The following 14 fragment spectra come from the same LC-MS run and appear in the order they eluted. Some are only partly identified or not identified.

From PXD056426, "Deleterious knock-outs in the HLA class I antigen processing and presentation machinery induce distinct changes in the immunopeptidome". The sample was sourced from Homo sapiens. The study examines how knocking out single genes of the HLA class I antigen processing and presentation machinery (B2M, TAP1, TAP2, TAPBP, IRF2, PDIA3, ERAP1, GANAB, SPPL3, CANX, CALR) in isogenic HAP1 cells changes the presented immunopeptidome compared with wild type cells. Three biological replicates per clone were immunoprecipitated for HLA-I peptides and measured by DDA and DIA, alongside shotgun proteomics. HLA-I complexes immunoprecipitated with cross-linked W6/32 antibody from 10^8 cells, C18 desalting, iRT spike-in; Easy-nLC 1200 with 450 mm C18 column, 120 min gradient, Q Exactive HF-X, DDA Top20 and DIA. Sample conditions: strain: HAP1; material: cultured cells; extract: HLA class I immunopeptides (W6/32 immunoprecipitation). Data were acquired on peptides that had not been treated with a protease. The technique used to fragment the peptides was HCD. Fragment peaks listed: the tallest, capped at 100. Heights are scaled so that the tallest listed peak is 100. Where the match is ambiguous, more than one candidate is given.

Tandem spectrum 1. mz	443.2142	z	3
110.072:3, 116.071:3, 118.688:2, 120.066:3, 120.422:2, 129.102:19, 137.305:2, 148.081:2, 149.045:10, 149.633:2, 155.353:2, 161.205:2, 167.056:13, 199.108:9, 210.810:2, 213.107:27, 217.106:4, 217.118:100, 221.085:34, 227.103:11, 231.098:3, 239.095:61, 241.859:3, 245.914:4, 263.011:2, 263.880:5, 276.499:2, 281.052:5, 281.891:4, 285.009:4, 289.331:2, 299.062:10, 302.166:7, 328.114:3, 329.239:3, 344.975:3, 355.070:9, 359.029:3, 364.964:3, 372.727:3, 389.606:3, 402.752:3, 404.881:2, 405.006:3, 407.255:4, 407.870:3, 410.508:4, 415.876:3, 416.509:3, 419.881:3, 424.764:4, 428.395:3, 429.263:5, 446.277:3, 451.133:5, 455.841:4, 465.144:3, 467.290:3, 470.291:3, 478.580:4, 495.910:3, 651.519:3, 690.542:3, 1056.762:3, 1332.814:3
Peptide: unidentified

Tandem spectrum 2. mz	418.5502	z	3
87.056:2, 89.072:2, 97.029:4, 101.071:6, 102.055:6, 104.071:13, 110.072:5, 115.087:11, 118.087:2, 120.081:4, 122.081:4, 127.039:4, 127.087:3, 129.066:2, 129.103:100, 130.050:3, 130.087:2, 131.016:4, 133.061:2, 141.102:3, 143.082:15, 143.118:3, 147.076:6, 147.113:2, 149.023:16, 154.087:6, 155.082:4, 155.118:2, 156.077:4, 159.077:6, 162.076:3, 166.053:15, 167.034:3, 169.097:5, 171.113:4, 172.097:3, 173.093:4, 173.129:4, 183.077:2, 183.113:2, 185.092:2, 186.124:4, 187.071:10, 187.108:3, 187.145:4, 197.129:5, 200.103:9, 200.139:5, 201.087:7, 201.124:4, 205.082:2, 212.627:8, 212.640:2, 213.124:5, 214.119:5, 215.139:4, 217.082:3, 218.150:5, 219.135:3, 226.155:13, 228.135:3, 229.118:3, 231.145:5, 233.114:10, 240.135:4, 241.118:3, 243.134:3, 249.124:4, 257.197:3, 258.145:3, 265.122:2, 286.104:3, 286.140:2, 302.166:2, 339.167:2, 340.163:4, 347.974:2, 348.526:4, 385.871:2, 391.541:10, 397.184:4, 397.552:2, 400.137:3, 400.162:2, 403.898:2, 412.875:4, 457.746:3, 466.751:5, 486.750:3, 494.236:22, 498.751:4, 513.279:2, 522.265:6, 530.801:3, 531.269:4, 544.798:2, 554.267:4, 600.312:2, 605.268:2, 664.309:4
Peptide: KEFGKNREVM(ox) (prob. 75%) or anything else (prob. 25%)
Annotated peaks: {"immonium N": 87.06, "immonium E": 102.06, "immonium F": 120.08, "y1": 166.05, "y2-CH4SO": 201.12, "b2-H2O": 240.14, "b2-NH3": 241.12, "b2": 258.15, "y2": 265.12, "precursor-NH3(3+)": 412.88, "y8-CH4SO(2+)": 466.75, "b8-NH3(2+)": 486.75, "y8(2+)": 498.75, "b9(2+)": 544.80, "y9-H2O(2+)": 554.27, "y5-CH4SO": 600.31, "y5": 664.31}

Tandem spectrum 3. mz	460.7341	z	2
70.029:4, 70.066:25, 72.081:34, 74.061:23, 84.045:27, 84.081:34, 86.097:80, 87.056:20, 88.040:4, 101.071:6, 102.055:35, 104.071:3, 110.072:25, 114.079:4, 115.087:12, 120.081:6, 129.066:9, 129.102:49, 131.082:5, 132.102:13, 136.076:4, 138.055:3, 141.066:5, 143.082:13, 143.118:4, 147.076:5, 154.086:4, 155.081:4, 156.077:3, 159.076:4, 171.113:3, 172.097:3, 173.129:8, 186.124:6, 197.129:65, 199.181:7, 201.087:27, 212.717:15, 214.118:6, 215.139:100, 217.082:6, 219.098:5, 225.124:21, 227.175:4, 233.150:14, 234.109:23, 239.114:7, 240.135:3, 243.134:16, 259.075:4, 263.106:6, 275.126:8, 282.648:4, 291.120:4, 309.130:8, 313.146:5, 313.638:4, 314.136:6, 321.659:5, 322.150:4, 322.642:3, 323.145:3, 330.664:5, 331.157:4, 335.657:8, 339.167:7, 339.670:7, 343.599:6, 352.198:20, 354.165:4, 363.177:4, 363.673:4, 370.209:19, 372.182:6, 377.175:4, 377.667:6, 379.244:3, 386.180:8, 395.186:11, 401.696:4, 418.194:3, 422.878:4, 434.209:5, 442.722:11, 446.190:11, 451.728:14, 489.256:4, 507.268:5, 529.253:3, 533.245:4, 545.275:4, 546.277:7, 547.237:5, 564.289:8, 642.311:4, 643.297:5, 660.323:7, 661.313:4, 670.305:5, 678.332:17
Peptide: ELNGHHTL (prob. 98%)
Mods: none
Formula: C39H61N13O13
Annotated peaks: {"immonium T": 74.06, "immonium E-H2O": 84.05, "immonium L/I": 86.10, "immonium N": 87.06, "a1": 102.06, "immonium H": 110.07, "y1": 132.10, "a2": 215.14, "b2-H2O": 225.12, "y2": 233.15, "internal HT": 239.11, "b2": 243.13, "internal HH": 275.13, "y5(2+)": 282.65, "internal NGH": 309.13, "y6-H2O(2+)": 330.66, "y6-NH3(2+)": 331.16, "b6-H2O(2+)": 335.66, "b3-H2O": 339.17, "y6(2+)": 339.67, "y3-H2O": 352.20, "y3": 370.21, "b7-H2O(2+)": 386.18, "b7(2+)": 395.19, "internal NGHH": 446.19, "precursor-H2O(2+)": 451.73, "y4-H2O": 489.26, "y4": 507.27, "b5-H2O": 533.25, "y5-H2O": 546.28, "y5": 564.29, "y6-H2O": 660.32, "b6-H2O": 670.31, "y6": 678.33}

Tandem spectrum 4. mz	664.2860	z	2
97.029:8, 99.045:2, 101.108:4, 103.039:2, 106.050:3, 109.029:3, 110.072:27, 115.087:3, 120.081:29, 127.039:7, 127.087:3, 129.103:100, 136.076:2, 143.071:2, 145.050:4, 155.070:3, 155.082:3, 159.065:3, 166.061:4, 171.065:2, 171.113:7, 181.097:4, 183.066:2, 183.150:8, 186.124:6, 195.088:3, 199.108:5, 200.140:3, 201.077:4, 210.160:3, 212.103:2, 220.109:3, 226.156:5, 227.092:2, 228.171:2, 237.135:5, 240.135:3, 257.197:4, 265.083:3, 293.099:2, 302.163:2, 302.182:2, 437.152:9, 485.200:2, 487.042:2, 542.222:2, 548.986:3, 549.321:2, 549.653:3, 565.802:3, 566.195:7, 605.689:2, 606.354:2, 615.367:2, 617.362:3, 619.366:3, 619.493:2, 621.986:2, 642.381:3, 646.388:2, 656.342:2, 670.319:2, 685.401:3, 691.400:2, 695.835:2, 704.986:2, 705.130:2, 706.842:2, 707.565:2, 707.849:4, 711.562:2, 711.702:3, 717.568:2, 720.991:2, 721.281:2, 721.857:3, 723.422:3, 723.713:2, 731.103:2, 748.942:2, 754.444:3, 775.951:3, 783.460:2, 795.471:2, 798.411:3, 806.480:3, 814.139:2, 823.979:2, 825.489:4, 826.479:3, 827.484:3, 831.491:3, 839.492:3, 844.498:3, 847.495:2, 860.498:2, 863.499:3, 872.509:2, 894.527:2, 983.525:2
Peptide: no reliable match

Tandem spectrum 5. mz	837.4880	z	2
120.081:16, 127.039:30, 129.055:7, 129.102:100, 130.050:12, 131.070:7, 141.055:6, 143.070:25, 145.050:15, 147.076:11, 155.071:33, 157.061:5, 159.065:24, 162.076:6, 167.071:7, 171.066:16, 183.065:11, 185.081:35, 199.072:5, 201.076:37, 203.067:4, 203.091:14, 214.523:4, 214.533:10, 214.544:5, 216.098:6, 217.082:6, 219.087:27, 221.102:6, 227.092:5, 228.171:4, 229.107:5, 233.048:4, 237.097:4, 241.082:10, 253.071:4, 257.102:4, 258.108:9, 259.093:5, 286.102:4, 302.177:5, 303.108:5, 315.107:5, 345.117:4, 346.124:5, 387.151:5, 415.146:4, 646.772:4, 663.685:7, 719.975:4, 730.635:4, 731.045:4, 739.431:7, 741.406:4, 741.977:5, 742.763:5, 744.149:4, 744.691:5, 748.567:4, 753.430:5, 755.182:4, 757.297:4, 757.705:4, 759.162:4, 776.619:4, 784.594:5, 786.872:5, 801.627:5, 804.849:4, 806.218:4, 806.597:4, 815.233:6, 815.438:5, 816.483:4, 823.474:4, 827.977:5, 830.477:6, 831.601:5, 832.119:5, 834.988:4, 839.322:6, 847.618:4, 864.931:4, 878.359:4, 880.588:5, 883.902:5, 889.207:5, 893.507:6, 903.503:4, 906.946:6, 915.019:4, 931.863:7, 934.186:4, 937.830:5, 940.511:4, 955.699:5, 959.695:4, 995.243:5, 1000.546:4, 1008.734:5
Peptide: no peptide assigned

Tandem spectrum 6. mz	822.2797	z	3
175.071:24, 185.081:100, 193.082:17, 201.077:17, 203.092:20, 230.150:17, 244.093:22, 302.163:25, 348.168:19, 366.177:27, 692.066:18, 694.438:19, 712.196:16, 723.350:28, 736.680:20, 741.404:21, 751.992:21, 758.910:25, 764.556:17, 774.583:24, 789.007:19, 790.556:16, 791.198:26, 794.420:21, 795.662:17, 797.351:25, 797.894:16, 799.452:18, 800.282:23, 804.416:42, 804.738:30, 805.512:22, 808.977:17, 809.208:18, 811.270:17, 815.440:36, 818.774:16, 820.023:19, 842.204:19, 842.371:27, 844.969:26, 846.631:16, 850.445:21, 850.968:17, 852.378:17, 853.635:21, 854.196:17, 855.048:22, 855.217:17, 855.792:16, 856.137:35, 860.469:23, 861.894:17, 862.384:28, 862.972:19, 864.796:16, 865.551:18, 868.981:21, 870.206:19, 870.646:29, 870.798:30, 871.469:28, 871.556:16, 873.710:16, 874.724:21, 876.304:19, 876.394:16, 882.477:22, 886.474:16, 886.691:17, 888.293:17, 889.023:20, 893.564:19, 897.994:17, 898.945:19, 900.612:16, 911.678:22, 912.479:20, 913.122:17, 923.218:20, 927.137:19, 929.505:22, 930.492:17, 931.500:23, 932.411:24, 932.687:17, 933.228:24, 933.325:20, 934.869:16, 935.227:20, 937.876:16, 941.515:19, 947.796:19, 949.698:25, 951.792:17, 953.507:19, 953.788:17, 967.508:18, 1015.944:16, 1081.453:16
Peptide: unassigned

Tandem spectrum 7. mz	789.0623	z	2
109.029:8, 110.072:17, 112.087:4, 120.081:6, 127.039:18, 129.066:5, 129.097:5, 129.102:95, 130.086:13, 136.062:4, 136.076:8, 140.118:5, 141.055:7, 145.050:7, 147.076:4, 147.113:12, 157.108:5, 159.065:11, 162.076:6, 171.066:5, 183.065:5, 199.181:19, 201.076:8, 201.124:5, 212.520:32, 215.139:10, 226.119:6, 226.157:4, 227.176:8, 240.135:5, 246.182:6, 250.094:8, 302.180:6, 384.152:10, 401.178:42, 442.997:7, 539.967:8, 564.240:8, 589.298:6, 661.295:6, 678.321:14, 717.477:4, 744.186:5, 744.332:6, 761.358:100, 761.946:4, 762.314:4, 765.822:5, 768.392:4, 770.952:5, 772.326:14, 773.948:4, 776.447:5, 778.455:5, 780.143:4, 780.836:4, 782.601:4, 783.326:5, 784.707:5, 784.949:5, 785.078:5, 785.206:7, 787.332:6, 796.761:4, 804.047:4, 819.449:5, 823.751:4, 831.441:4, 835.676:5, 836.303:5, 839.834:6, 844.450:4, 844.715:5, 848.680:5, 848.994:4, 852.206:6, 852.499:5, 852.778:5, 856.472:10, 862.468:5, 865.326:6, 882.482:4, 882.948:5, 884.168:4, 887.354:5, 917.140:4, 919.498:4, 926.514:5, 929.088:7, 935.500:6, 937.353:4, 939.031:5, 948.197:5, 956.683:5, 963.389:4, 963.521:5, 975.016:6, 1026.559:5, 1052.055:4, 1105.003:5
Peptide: no confident match

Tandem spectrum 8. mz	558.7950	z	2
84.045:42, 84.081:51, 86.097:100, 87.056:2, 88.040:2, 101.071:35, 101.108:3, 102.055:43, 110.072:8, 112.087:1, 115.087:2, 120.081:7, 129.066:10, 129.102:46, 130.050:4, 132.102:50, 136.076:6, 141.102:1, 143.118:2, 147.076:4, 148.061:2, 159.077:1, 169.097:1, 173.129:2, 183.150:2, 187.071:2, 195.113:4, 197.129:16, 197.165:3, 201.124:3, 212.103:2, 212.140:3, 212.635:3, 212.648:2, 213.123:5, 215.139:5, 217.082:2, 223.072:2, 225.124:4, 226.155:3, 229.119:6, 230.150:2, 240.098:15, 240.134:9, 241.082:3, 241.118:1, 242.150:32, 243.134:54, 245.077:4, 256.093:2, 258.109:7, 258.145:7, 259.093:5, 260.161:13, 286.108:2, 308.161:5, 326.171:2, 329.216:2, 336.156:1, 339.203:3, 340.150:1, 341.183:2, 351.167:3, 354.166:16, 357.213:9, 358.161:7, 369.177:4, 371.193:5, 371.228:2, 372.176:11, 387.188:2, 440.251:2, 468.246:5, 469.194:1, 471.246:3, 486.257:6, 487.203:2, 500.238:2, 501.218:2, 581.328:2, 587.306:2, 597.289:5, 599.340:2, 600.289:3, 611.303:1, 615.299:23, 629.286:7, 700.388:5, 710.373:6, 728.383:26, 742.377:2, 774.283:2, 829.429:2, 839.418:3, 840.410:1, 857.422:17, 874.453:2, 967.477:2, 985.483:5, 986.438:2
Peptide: KEVEELEQL (prob. 90%)
Mods: none
Formula: C48H81N11O19
Annotated peaks: {"immonium E-H2O": 84.05, "immonium K-NH3": 84.08, "immonium L/I": 86.10, "immonium Q": 101.07, "a1": 101.11, "immonium E": 102.06, "y1": 132.10, "internal EV-CO": 201.12, "internal EV": 229.12, "a2": 230.15, "internal EQ-H2O": 240.10, "b2-H2O": 240.13, "internal EE-H2O": 241.08, "b2-NH3": 241.12, "y2-H2O": 242.15, "y2-NH3": 243.13, "internal EQ": 258.11, "b2": 258.15, "internal EE": 259.09, "y2": 260.16, "a3": 329.22, "b3-H2O": 339.20, "internal EVE-H2O": 340.15, "b3": 357.21, "internal EVE": 358.16, "y3-H2O": 371.19, "y3-NH3": 372.18, "b4-H2O": 468.25, "internal VEEL": 471.25, "b4": 486.26, "internal EVEE": 487.20, "internal ELEQ": 500.24, "internal EELE": 501.22, "a5": 587.31, "b5-H2O": 597.29, "b5": 615.30, "a6": 700.39, "b6-H2O": 710.37, "b6": 728.38, "a7": 829.43, "b7-H2O": 839.42, "b7": 857.42, "b8-H2O": 967.48, "b8": 985.48}

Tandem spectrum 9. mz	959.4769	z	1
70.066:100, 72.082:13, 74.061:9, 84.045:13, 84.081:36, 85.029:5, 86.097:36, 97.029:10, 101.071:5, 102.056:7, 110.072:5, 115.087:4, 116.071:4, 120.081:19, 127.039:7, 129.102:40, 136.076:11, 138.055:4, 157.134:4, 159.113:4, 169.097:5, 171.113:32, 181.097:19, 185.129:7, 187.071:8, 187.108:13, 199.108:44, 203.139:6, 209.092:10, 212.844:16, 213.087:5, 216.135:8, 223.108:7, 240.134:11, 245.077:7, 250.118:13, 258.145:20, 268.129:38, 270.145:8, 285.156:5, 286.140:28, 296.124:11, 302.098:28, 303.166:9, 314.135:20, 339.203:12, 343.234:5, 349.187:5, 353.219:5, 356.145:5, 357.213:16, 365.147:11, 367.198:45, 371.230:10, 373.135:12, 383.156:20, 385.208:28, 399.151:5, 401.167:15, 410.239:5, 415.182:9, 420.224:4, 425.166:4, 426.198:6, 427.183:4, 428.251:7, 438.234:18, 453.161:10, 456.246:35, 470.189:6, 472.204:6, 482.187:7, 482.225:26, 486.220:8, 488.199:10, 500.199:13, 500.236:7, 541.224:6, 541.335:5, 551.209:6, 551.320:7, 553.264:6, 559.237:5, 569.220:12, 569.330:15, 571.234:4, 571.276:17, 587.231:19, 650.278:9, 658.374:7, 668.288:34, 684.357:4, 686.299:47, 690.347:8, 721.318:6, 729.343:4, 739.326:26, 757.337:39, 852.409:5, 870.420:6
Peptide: GEDPTSVAIA (prob. 95%)
Mods: none
Formula: C40H66N10O17
Annotated peaks: {"immonium P": 70.07, "immonium V": 72.08, "immonium T": 74.06, "immonium E-H2O": 84.05, "immonium L/I": 86.10, "immonium E": 102.06, "y2-H2O": 185.13, "b2": 187.07, "y2": 203.14, "internal SVA-H2O": 240.13, "internal SVA": 258.15, "internal PTS-H2O": 268.13, "internal PTS": 286.14, "internal DPT-H2O": 296.12, "b3": 302.10, "internal DPT": 314.14, "internal SVAI": 371.23, "internal PTSV": 385.21, "b4": 399.15, "internal DPTS": 401.17, "internal PTSVA": 456.25, "a5": 472.20, "b5-H2O": 482.19, "b5": 500.20, "a6": 559.24, "b6-H2O": 569.22, "internal PTSVAI": 569.33, "b6": 587.23, "y7": 658.37, "b7-H2O": 668.29, "b7": 686.30, "a8": 729.34, "b8-H2O": 739.33, "b8": 757.34, "b9-H2O": 852.41, "b9": 870.42}

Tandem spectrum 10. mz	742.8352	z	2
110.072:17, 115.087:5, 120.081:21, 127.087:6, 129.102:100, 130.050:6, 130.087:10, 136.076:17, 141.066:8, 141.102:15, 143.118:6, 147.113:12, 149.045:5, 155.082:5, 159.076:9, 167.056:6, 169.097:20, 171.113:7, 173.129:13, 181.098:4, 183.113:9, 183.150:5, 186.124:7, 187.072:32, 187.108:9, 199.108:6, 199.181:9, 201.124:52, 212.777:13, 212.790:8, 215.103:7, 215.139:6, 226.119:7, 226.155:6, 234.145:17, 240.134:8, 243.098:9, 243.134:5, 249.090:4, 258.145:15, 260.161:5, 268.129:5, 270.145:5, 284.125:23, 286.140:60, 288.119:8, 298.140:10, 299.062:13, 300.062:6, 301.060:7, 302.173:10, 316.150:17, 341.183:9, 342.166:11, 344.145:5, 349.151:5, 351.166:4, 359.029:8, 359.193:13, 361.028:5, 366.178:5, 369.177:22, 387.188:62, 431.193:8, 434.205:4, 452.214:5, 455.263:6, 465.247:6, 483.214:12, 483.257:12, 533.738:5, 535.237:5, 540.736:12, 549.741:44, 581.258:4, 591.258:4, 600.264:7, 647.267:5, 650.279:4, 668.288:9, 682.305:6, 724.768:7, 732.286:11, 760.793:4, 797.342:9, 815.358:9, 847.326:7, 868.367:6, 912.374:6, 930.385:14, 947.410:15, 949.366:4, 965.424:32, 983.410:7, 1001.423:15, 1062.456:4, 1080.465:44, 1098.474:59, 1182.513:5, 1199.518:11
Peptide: unknown

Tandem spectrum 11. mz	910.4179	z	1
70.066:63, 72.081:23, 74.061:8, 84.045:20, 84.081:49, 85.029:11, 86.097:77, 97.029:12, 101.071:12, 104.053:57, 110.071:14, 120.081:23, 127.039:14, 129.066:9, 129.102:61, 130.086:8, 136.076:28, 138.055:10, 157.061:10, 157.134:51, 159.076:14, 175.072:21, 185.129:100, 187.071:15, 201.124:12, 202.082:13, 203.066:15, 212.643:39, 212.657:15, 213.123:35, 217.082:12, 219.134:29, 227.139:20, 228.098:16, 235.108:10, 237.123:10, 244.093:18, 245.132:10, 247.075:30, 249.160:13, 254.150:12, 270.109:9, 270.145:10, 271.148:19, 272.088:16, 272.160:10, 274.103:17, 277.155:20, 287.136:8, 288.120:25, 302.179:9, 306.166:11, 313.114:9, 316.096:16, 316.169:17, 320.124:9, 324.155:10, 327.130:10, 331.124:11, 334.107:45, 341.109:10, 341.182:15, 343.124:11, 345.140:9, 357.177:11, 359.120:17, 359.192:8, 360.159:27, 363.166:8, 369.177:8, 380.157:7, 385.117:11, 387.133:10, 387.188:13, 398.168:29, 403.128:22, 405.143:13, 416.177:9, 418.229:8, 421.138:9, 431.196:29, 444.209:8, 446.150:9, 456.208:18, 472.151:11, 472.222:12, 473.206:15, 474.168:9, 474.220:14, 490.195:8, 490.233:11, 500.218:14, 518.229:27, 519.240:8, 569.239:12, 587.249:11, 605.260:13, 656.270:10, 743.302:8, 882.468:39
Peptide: ALMDSSSSL (prob. 95%)
Mods: none
Formula: C36H63N9O16S
Annotated peaks: {"immonium L/I": 86.10, "immonium M": 104.05, "a2": 157.13, "b2": 185.13, "y2-H2O": 201.12, "y2": 219.13, "y3": 306.17, "internal MDS-H2O": 316.10, "b3": 316.17, "internal MDS": 334.11, "internal LMD": 360.16, "internal MDSS": 421.14, "b4": 431.20, "a5": 490.23, "b5-H2O": 500.22, "b5": 518.23, "b6-H2O": 587.25, "b6": 605.26}

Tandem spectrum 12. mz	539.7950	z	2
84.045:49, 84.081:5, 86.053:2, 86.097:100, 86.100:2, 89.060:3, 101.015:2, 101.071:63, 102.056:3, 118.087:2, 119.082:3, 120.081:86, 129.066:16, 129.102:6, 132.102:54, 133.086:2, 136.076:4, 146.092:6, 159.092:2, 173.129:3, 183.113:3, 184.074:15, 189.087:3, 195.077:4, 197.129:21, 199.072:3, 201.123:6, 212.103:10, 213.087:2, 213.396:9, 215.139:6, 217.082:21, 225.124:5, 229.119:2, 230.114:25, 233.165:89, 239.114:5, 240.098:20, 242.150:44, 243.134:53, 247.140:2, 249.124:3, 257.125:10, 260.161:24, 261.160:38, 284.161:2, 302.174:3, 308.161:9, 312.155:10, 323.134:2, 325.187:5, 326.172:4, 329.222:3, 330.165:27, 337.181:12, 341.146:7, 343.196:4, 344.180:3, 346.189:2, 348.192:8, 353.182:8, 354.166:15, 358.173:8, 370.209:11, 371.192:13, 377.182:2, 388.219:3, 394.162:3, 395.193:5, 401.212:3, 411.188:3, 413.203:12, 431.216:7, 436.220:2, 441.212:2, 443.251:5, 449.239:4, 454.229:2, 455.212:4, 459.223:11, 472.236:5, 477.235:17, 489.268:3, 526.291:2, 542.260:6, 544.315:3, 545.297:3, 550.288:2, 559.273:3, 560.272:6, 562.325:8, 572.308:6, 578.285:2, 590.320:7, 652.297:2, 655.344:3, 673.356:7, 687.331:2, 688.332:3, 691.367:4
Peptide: FLSELTQQL (prob. 98%)
Mods: none
Formula: C49H79N11O16
Annotated peaks: {"immonium E-H2O": 84.05, "immonium L/I": 86.10, "immonium Q": 101.07, "immonium E": 102.06, "immonium F": 120.08, "y1": 132.10, "internal LS-CO": 173.13, "internal LS-H2O": 183.11, "internal SE-CO": 189.09, "internal LT-H2O": 197.13, "internal SE-H2O": 199.07, "internal LS": 201.12, "internal TQ-H2O": 212.10, "internal LT": 215.14, "internal SE": 217.08, "internal TQ": 230.11, "a2": 233.17, "y2-H2O": 242.15, "y2-NH3": 243.13, "internal QQ": 257.13, "y2": 260.16, "b2": 261.16, "internal LSE-H2O": 312.16, "internal LTQ-H2O": 325.19, "internal ELT-H2O": 326.17, "internal LSE": 330.17, "internal LTQ": 343.20, "internal ELT": 344.18, "b3": 348.19, "internal TQQ": 358.17, "y3-H2O": 370.21, "y3-NH3": 371.19, "y3": 388.22, "internal SELT": 431.22, "internal LSEL": 443.25, "a4": 449.24, "b4-H2O": 459.22, "y4-NH3": 472.24, "b4": 477.24, "y4": 489.27, "a5": 562.33, "b5-H2O": 572.31, "b5": 590.32, "b6-H2O": 673.36, "b6": 691.37}

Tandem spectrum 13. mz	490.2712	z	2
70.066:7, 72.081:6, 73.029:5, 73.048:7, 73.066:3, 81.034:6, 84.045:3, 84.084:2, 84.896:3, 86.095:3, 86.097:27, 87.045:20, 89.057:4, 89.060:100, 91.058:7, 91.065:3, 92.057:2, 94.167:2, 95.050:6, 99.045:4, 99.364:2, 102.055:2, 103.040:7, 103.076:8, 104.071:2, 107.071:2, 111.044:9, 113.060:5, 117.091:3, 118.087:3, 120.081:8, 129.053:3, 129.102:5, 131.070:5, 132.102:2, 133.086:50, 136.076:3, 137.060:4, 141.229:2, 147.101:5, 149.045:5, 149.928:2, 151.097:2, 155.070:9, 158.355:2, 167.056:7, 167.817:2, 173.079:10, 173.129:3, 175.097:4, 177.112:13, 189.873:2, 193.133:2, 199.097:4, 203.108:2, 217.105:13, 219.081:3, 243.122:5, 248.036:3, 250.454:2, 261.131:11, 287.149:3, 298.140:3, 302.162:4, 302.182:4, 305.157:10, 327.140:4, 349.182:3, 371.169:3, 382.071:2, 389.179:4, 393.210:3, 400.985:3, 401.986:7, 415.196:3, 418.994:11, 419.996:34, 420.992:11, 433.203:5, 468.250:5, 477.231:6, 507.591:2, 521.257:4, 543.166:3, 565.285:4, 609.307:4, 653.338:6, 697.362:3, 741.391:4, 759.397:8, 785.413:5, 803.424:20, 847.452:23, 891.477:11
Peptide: no reliable match

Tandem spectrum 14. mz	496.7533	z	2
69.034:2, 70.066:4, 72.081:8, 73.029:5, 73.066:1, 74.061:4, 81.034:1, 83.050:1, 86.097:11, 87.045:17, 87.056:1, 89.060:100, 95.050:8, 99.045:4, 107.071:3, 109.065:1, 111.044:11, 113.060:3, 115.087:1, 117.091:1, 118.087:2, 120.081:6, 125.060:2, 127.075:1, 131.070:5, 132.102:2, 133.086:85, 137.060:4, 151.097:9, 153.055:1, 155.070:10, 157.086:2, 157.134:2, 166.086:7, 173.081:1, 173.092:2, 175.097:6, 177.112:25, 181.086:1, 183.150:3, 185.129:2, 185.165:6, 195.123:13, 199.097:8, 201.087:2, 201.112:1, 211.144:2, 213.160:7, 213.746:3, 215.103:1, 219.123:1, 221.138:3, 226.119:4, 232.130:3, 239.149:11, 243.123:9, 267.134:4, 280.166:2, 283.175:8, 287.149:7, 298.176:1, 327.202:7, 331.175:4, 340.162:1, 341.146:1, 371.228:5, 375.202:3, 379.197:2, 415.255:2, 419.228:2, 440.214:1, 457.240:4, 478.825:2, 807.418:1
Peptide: unassigned